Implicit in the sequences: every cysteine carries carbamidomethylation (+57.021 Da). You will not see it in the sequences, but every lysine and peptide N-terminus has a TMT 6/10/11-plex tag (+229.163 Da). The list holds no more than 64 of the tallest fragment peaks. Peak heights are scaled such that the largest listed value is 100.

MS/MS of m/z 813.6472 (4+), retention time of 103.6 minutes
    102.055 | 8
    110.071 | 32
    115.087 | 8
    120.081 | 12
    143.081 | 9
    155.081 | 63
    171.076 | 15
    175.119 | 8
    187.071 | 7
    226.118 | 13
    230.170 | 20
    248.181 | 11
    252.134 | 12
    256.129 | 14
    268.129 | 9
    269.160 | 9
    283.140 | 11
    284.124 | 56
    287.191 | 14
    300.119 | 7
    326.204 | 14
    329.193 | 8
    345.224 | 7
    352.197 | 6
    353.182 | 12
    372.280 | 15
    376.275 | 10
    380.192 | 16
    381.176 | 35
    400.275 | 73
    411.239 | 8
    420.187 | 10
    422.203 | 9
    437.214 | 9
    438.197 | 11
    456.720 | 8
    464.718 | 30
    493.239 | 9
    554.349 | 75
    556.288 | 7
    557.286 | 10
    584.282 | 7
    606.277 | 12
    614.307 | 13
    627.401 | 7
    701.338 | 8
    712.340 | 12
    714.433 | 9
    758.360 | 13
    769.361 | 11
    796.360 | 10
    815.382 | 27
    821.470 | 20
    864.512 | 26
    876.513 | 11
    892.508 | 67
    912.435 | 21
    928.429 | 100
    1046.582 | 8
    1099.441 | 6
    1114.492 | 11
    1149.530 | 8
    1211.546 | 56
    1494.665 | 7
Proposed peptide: GLPGPP[Oxidation]GAPGPQGFQGPPGEPGEP[Oxidation]GGSGPMGPR
Conf.: 0.70
Other contenders: something unlisted 0.30
Assigned peaks: 928.429 y10, 554.349 b4, 400.275 b2, 892.508 b8, 155.081 internal PG, 284.124 internal PGE, 1211.546 y13, 381.176 internal PPGE, 464.718 y10++, 815.382 y9, 864.512 a8, 230.170 whole tag, 821.470 b7, 380.192 internal PGPQ, 171.076 internal P[Oxidation]G, 372.280 a2, 287.191 b1, 758.360 y8, 614.307 y6, 226.118 internal PQ, 120.081 immonium F, 606.277 y13++, 252.134 internal PGP, 438.197 internal PGEPG, 283.140 internal GPQ, 1114.492 y12, 557.286 y5, 796.360 y17++, 422.203 internal PGPP[Oxidation]G, 143.081 internal P[Oxidation]G-CO, 437.214 internal PGPQG, 493.239 internal PGPP[Oxidation]GA, 268.129 internal GPP[Oxidation], 102.055 immonium E, 701.338 y7, 175.119 y1, 1046.582 b10, 329.193 y3, 187.071 internal GE, 1494.665 y16, 584.282 internal PGPQGF, 300.119 internal GEP[Oxidation]

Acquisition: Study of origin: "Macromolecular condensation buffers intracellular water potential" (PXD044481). The sample comes from Mus musculus. Conditions of this sample: material: primary lung fibroblasts; tmt channels: control, hypoosmotic, hyperosmotic, low temperature, high temperature (duplicates) mixed in one run. Digestion of the proteins employed trypsin. Fragmentation: HCD; instrument: Q Exactive.